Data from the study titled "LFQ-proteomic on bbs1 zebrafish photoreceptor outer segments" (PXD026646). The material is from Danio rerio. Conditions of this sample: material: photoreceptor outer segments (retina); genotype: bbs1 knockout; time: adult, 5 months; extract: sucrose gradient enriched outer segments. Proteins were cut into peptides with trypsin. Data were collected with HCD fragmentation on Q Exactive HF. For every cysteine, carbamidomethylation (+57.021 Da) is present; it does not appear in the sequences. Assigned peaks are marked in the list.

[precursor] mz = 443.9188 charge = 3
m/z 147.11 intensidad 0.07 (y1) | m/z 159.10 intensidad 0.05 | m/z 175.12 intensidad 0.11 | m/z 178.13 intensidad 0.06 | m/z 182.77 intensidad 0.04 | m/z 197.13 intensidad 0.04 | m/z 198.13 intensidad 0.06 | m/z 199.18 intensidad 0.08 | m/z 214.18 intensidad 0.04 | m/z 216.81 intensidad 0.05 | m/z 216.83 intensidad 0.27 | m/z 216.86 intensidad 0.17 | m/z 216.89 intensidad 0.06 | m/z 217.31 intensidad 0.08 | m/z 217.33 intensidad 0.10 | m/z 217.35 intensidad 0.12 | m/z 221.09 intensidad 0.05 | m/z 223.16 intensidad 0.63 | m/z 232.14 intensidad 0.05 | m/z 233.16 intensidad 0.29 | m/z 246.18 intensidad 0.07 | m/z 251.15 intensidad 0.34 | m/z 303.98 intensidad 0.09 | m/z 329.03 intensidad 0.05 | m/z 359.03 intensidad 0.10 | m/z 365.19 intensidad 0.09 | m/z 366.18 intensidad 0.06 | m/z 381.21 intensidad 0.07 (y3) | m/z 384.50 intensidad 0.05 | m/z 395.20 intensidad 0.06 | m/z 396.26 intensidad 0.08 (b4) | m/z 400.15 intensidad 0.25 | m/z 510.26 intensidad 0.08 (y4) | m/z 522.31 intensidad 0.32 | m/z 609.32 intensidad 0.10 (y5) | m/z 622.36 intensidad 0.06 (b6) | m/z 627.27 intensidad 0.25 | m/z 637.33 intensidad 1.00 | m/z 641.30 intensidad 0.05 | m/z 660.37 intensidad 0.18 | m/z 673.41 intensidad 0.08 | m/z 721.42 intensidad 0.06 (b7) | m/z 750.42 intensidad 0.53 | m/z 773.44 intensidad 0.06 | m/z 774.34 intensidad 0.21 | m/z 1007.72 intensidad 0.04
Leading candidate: GKPIPEVVEAYK (90%)
Monoisotopic mass: 1328.7340 Da
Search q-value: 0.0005
Protein's organism: Danio rerio
Precursor neutral mass: 1328.735 Da
Order not shown by the fragments: G1-I4, P5-E6, A10-Y11